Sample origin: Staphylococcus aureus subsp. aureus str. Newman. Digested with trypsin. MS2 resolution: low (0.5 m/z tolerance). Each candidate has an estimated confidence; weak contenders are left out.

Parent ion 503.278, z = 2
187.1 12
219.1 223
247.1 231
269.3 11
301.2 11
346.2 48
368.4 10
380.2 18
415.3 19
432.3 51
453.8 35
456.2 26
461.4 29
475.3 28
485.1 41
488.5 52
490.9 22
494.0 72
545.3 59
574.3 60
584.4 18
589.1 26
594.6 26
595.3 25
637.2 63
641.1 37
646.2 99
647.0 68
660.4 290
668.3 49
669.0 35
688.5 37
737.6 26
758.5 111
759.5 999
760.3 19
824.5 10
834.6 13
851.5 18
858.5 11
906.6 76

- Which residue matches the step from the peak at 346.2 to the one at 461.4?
  The gap comes to 115.2. The residue that fits is aspartate (D), residue mass 115.0.

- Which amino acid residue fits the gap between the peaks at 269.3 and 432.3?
  The spacing comes out at 163.0. That corresponds to tyrosine (Y), residue mass 163.1.

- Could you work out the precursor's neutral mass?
  A neutral mass of 1004.541 Da follows from (m/z − 1.00728) × 2.

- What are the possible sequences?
  VFVDLYNK(+8.01)
Conf.: 0.99

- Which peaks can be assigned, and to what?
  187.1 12 unknown
219.1 223 a2
247.1 231 b2
269.3 11 y2
301.2 11 unknown
346.2 48 b3
368.4 10 unknown
380.2 18 unknown
415.3 19 unknown
432.3 51 y3
453.8 35 y7++
456.2 26 unknown
461.4 29 b4
475.3 28 unknown
485.1 41 unknown
488.5 52 unknown
490.9 22 unknown
494.0 72 unknown
545.3 59 y4
574.3 60 b5
584.4 18 unknown
589.1 26 unknown
594.6 26 unknown
595.3 25 unknown
637.2 63 unknown
641.1 37 unknown
646.2 99 unknown
647.0 68 unknown
660.4 290 y5
668.3 49 unknown
669.0 35 unknown
688.5 37 unknown
737.6 26 unknown
758.5 111 unknown
759.5 999 y6
760.3 19 y6 M+1
824.5 10 unknown
834.6 13 unknown
851.5 18 b7
858.5 11 unknown
906.6 76 y7

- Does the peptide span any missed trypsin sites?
  There are none.